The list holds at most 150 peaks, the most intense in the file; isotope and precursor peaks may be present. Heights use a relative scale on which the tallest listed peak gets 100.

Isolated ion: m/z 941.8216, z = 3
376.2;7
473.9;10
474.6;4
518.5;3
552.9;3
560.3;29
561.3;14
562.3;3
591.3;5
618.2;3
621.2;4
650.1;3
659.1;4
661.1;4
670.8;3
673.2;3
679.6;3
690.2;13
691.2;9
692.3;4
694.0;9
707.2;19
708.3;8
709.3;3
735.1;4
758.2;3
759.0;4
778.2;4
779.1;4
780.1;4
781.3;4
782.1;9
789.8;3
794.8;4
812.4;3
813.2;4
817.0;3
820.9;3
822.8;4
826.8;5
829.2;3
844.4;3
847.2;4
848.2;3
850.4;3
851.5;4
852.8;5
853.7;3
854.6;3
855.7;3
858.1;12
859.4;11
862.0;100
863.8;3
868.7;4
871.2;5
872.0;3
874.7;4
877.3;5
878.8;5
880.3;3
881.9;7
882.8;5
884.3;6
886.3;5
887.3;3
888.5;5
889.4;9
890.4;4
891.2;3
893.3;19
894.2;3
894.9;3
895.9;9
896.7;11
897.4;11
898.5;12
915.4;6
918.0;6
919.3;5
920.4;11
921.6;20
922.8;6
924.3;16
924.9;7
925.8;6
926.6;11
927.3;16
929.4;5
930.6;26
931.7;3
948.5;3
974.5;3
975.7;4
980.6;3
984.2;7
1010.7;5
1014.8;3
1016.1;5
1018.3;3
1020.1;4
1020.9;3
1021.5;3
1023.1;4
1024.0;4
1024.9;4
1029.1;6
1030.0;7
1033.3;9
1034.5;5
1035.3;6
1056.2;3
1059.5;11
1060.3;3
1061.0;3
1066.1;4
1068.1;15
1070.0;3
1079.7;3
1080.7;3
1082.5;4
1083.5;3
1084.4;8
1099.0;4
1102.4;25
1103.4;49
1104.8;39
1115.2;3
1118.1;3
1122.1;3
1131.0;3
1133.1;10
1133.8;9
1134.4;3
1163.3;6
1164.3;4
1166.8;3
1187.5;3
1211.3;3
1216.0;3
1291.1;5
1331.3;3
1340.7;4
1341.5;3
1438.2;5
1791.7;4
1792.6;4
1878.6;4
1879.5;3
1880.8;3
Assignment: [Acetyl]-AQVLHVPAPFPGT[Phospho]PGQASPAAFPSK[TMT6plex]
Confidence: confident, 98%
Modified residues: acetylation on the N-terminus, phosphorylation on T13 and a TMT 6/10/11-plex tag on K25
Chemical formula: C125[13C]4H197N31[15N]O37P
Calculated mass: 2822.4360 Da
Precursor error: +2.5 ppm
Matched intensity: 24%
Bonds covered: 11 of 24
Measured neutral mass: 2822.443 Da
Order not shown by the fragments: A1-V6, P7-A8, P9-F10, P11-T13, P14-Q16, P19-A20, P23-S24
Identified fragments: y1 376.2 | y7++ 473.9 | y3 560.3 | y3 isotope 561.3 | b6 690.2 | y12++ 694.0 | y4 707.2 | y4 isotope 708.3 | y5 778.2 | b8 858.1 | b17++ 895.9 | a9 927.3 | b18-H2O++ or b18-NH3++ 930.6 | y8 1033.3 | y8 isotope 1034.5 | b10 1102.4 | y9 1104.8

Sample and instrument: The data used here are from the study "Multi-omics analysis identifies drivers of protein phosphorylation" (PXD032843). Origin (species): Mus musculus. Sample conditions: strain: Collaborative Cross strains (mixed in multiplex); material: liver; treatment: fasted 6 hours; extract: Fe-NTA phosphopeptide enrichment; multiplexed samples: male and female mice of 58 Collaborative Cross strains plus pooled reference. Digestion was done with trypsin. Fragmentation used: CID. Fragment tolerance: 0.5 m/z.